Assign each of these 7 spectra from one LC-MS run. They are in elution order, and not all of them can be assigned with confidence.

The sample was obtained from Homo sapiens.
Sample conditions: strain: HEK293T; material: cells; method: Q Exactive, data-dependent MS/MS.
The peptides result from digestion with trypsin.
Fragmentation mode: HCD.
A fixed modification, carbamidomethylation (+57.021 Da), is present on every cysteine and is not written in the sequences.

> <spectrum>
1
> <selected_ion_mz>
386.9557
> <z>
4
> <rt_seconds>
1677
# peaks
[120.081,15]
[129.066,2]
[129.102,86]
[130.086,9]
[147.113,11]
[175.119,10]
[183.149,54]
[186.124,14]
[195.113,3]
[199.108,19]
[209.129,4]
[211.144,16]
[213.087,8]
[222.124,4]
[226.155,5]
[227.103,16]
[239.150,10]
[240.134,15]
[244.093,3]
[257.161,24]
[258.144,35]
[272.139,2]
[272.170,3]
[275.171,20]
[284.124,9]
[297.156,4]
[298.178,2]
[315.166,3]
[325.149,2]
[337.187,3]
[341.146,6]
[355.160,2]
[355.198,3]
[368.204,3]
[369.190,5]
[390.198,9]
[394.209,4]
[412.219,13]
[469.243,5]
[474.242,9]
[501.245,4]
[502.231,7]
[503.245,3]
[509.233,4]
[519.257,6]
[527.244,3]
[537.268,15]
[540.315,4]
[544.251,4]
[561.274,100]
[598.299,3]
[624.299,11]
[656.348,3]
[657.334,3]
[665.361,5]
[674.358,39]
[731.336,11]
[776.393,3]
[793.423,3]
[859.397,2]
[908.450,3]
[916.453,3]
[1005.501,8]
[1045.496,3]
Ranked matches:
#1 KPEGKPDQKFDQK | 90%
Modifications: none; Precursor error: -3.7 ppm; Order taken from the database: K1-P2
Fragment assignments: 120.081 F immonium; 129.102 y_1-H2O; 130.086 y_1-NH3; 147.113 y_1; 209.129 b_2-NH3; 226.155 b_2; 257.161 y_2-H2O; 258.144 y_2-NH3; 275.171 y_2; 284.124 PEG internal; 297.156 EGK-H2O internal; 315.166 EGK internal; 337.187 b_3-H2O; 341.146 PDQ internal; 355.198 b_3; 390.198 y_3; 394.209 b_4-H2O; 412.219 b_4; 469.243 KPDQ internal; 519.257 y_4-H2O; 537.268 y_4; 540.315 b_5; 624.299 PEGKPD internal; 665.361 y_5; 731.336 PDQKFD internal; 776.393 y_6-NH3; 793.423 y_6; 908.450 y_7; 1005.501 y_8

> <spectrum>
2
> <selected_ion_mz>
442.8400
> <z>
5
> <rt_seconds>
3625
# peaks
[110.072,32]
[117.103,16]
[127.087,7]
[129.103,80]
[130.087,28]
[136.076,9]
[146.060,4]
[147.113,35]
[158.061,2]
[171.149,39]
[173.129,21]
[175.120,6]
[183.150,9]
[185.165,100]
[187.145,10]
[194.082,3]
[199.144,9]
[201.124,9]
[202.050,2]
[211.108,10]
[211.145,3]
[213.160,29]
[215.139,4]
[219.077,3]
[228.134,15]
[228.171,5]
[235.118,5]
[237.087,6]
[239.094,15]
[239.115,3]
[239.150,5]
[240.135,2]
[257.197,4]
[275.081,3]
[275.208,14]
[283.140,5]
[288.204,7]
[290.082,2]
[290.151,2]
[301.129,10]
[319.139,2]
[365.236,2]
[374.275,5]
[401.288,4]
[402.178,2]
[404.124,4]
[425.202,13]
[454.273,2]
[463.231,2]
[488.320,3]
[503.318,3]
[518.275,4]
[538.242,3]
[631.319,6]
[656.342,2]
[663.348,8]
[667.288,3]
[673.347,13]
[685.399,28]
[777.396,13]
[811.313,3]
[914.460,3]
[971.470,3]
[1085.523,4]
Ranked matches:
#1 [Carbamyl]-IVVQKYHTINGHNCEVKK | 90%
Modifications: carbamylation on the N-terminus; Precursor error: +9.5 ppm; Order taken from the database: I1-I9
Fragment assignments: 110.072 H immonium; 129.103 a_1; 130.087 y_1-NH3; 136.076 Y immonium; 147.113 y_1; 228.171 a_2; 257.197 y_2-H2O; 275.208 y_2; 374.275 y_3; 402.178 YHT internal; 404.124 NCE internal; 503.318 y_4; 663.348 y_5; 777.396 y_6; 914.460 y_7; 971.470 y_8; 1085.523 y_9

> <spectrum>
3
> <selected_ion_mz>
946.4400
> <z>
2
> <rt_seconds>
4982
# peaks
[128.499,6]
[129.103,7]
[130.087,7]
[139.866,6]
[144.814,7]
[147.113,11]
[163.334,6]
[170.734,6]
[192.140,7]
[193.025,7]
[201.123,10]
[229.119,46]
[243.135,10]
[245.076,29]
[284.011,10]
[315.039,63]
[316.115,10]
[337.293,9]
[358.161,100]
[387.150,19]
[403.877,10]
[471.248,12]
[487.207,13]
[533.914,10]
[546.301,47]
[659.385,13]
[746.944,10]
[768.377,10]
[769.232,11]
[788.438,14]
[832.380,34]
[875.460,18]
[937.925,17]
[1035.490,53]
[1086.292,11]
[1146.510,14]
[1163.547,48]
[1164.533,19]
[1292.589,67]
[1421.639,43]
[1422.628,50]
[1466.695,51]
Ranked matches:
#1 IDELEEQCSEINREK | 99%
Modifications: only the fixed ones; Precursor error: +1.3 ppm; Order taken from the database: I1-D2, N12-E14
Fragment assignments: 129.103 y_1-H2O; 130.087 y_1-NH3; 147.113 y_1; 201.123 a_2; 229.119 b_2; 243.135 EL internal; 245.076 DE internal; 358.161 b_3; 387.150 EEQ internal; 471.248 b_4; 487.207 DELE internal; 546.301 y_4; 659.385 y_5; 788.438 y_6; 832.380 y_13^2; 875.460 y_7; 937.925 prec-NH3^2; 1035.490 y_8; 1146.510 y_9-NH3; 1163.547 y_9; 1292.589 y_10; 1421.639 y_11

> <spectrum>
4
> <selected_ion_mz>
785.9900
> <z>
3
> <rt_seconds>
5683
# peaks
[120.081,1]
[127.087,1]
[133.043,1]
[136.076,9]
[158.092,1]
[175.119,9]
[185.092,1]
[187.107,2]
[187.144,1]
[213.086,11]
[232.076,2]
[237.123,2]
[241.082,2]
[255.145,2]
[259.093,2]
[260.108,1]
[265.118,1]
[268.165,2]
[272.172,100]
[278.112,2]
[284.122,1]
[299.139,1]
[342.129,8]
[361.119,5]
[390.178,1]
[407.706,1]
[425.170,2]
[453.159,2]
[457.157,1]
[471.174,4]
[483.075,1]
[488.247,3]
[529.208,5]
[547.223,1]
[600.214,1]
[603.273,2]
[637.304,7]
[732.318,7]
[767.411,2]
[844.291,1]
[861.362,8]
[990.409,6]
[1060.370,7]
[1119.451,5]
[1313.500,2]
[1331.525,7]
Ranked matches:
#1 VSVCAETYNPDEEEEDTDPR selected as M+1 | 80%
#2 VSVCAETYN[Deamidated]PDEEEEDTDPR | 10%
Fragment assignments, taking the likeliest candidate: 133.043 C(cam) immonium; 136.076 Y immonium; 158.092 y_1-NH3; 175.119 y_1; 185.092 PD-CO internal; 187.107 b_2; 213.086 PD internal; 232.076 CA internal; 237.123 TY-CO internal; 241.082 EE-H2O internal; 255.145 y_2-NH3; 259.093 EE internal; 260.108 VC internal; 265.118 TY internal; 268.165 b_3-H2O; 272.172 y_2; 278.112 YN internal; 342.129 PDE internal; 361.119 CAE internal; 471.174 PDEE internal; 488.247 y_4; 600.214 PDEEE internal; 603.273 y_5; 732.318 y_6; 861.362 y_7; 990.409 y_8; 1119.451 y_9; 1331.525 y_11

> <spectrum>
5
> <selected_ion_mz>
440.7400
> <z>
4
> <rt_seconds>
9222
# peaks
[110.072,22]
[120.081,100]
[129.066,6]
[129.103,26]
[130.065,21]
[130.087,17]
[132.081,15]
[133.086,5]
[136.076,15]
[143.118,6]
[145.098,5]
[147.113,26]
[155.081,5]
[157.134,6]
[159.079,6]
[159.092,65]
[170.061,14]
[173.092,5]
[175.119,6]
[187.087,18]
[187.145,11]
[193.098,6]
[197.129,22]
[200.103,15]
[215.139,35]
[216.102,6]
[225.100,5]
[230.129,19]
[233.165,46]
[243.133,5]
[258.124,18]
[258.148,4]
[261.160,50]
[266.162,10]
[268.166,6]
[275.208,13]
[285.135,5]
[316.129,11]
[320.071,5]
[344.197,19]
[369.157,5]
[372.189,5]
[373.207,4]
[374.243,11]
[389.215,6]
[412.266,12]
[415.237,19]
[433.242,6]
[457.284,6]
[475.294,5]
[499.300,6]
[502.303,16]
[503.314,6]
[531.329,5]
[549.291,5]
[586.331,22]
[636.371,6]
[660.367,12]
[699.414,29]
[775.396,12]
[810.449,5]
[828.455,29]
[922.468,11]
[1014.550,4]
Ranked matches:
#1 IFLTAQ[Deamidated]AWELSSHKK | 95%
Modifications: deamidation on Q6; Precursor error: +0.2 ppm; Order taken from the database: I1-F2, A5-A7
Fragment assignments: 110.072 H immonium; 120.081 F immonium; 129.103 y_1-H2O; 130.087 y_1-NH3; 145.098 TA-CO internal; 147.113 y_1; 155.081 TA-H2O internal; 159.092 W immonium; 173.092 TA internal; 187.145 LT-CO internal; 197.129 LT-H2O internal; 215.139 LT internal; 225.100 SH internal; 230.129 AW-CO internal; 233.165 a_2; 243.133 EL internal; 258.124 AW internal; 261.160 b_2; 266.162 HK internal; 275.208 y_2; 316.129 WE internal; 374.243 b_3; 412.266 y_3; 433.242 FLTA internal; 457.284 b_4-H2O; 475.294 b_4; 499.300 y_4; 586.331 y_5; 699.414 y_6; 810.449 y_7-H2O; 828.455 y_7; 1014.550 y_8

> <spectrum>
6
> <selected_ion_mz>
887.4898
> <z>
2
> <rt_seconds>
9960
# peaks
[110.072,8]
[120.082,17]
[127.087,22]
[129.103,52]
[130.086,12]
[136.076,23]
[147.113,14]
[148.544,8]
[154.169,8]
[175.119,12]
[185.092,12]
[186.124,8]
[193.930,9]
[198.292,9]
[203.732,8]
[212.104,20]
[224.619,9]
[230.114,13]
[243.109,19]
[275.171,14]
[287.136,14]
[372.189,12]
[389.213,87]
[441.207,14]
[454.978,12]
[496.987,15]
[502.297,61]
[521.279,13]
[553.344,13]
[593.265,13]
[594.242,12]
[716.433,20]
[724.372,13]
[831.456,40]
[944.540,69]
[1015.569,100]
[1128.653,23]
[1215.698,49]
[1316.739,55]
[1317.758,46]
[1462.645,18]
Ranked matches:
#1 QTGK[Carbamyl]TSIAIDTIINQK | 90%
#2 [Carbamyl]-QTGKTSIAIDTIINQK | 10%
Modifications: carbamylation on K4; Precursor error: +1.0 ppm; Order taken from the database: Q1-T2, T11-I12
Fragment assignments, taking the likeliest candidate: 129.103 y_1-H2O; 130.086 y_1-NH3; 147.113 y_1; 212.104 b_2-H2O; 230.114 b_2; 243.109 NQ internal; 275.171 y_2; 287.136 b_3; 372.189 y_3-NH3; 389.213 y_3; 441.207 b_4-NH3; 502.297 y_4; 716.433 y_6; 831.456 y_7; 944.540 y_8; 1015.569 y_9; 1128.653 y_10; 1215.698 y_11; 1316.739 y_12

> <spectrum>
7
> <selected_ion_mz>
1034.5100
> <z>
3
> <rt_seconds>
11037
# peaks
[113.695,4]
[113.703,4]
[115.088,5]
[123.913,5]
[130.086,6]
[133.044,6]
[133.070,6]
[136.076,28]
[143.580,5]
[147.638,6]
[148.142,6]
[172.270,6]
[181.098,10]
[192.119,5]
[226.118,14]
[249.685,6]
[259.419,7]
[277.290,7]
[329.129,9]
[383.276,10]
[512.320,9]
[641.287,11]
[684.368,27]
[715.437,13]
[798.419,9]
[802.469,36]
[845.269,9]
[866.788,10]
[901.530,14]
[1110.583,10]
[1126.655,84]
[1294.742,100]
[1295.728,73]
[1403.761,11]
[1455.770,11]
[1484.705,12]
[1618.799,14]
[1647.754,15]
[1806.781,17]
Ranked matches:
#1 RLLEGDGGPN[Deamidated]TGGMGAYCPAPQVSNDLLLK | 60%
#2 RLLEGDGGPNTGGMGAYCPAPQVSNDLLLK selected as M+1 | 30%
Fragment assignments, taking the likeliest candidate: 130.086 y_1-NH3; 133.044 C(cam) immonium; 136.076 Y immonium; 226.118 PQ internal; 329.129 CPA internal; 383.276 b_3; 512.320 b_4; 641.287 PQVSND internal; 684.368 b_6; 715.437 y_6; 798.419 b_8; 802.469 y_7; 901.530 y_8; 1126.655 y_10; 1294.742 y_12; 1484.705 b_16; 1647.754 b_17